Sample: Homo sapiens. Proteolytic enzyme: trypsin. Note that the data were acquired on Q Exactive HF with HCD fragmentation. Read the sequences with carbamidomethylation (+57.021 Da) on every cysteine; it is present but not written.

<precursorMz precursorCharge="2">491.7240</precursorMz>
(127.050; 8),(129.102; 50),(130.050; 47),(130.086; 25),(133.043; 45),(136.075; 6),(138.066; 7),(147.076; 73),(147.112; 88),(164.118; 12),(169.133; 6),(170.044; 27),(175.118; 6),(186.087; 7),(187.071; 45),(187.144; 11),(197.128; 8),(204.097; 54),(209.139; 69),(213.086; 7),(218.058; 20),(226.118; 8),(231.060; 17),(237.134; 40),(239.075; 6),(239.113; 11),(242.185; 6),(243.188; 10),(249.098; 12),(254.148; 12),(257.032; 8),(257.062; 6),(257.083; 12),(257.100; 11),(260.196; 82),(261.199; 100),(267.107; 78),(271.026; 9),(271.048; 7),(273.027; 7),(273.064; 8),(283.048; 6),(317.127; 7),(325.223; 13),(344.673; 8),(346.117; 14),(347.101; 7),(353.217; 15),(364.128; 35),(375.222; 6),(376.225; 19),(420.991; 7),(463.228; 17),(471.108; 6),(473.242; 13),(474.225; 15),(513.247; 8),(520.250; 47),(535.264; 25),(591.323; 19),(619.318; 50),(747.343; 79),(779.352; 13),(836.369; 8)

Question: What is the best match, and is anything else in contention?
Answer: HEPVGVCGQ (0.99)

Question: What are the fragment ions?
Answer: y1-17 at 130.05, immonium C(cam) at 133.04, y1 at 147.08, y2-18 at 186.09, y2-17 at 187.07, y2 at 204.10, a2 at 239.11, b2-18 at 249.10, PVG internal at 254.15, b2 at 267.11, GVC internal at 317.13, y3-18 at 346.12, y3-17 at 347.10, PVGV internal at 353.22, y3 at 364.13, b4 at 463.23, PVGVC internal at 513.25, b5 at 520.25, a6 at 591.32, b6 at 619.32, b7 at 779.35, b8 at 836.37

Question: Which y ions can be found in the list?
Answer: y1, y2 and y3.

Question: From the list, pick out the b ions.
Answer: b2, b4, b5, b6, b7 and b8.

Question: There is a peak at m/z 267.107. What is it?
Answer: m/z 267.107 is identified as b2, representing the first 2 residues (HE), charge 1+.

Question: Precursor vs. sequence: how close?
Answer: The calculated m/z equals 491.7242; accordingly, the error equals -0.4 ppm.